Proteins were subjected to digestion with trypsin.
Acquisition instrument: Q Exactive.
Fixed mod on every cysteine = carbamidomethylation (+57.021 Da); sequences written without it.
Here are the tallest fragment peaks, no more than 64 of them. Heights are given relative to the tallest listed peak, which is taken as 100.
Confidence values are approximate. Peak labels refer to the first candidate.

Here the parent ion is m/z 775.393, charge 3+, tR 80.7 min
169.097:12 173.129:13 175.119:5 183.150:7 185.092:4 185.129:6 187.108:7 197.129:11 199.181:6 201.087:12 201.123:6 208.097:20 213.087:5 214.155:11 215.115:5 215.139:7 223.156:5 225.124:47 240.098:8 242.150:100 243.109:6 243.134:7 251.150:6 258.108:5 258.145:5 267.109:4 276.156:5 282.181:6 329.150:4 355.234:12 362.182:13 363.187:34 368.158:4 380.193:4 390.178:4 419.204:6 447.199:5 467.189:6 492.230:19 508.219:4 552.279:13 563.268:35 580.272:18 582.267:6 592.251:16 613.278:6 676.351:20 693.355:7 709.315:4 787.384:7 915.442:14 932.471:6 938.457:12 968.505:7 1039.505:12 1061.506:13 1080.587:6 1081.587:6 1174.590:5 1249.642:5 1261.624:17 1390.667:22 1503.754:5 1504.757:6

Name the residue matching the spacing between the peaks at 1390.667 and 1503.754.
It works out to 113.087, which fits leucine or isoleucine (L/I) (residue mass 113.084).

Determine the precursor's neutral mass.
2323.157 Da = 3 × (m/z − 1.00728).

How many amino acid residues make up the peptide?
Length: 20 residues.

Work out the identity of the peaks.
y2+ +EK 276.156 | y3+ +S 363.187 | y4+ +E 492.230 | y5+ +A 563.268 | y6+ +L 676.351 | y8+ +QQ 932.471 | y9+ +E 1061.506 | y10+ +L 1174.590 | y11+ +S 1261.624 | y12+ +E 1390.667 | y13+ +I 1503.754 | b2+ +LQ 242.150 | b3+ +L 355.234 | y2-H2O+ 258.145 | y7-NH3+ 787.384 | y8-NH3+ 915.442 | b2-NH3+ 225.124 | a2+ 214.155 | SL-CO internal 173.129 | LA internal 185.129 | AE internal 201.087 | SL internal 201.123 | IE-CO internal 215.139 | HI-CO internal 223.156 | EQ-H2O internal 240.098 | IE internal 243.134 | HI internal 251.150 | EQ internal 258.108 | EH internal 267.109 | EHI-H2O internal 362.182 | EHI internal 380.193 | AEEH internal 467.189 | y13+ isotope 1504.757

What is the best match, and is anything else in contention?
1. LQLAEEHIESLEQQLAESEK (99%)

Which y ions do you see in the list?
y2, y3, y4, y5, y6, y8, y9, y10, y11, y12 and y13.

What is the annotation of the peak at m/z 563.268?
The ion y5+ gives the peak at m/z 563.268; it corresponds to the last 5 residues (AESEK), charge 1+.

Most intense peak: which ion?
At m/z 242.150: b2+, corresponding to the first 2 residues (LQ), charge 1+.

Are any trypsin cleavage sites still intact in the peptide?
No missed sites.